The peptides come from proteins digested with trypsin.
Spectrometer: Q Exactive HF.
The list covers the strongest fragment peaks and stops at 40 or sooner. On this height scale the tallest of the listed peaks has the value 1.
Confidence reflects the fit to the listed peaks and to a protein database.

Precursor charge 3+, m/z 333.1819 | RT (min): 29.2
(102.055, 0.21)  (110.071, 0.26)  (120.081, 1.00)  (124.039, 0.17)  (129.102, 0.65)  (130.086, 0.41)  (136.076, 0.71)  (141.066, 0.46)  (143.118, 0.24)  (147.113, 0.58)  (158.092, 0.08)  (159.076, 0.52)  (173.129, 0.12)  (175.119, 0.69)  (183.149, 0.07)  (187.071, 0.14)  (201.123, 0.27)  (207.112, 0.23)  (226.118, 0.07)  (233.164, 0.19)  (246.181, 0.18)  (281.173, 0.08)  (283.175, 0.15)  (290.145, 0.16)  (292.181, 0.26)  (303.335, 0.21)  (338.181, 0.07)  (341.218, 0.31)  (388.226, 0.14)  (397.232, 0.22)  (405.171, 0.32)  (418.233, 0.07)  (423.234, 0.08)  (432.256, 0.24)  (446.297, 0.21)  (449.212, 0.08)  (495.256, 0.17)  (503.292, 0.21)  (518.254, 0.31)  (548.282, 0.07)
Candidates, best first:
1. GEEVHTVVK (99%)
Modifications: none
Formula: C43H72N12O15
Mass error: -0.1 ppm
Intensity explained: 37%
Precursor neutral mass: 996.524 Da
Peak assignments:
147.113	y1
246.181	y2
173.129	y3++
446.297	y4
292.181	y5++
187.071	b2
129.102	y1-H2O
130.086	y1-NH3
283.175	y5-H2O++
397.232	y7-H2O++
159.076	a2
338.181	internal-VHT
102.055	imm(E)
110.071	imm(H)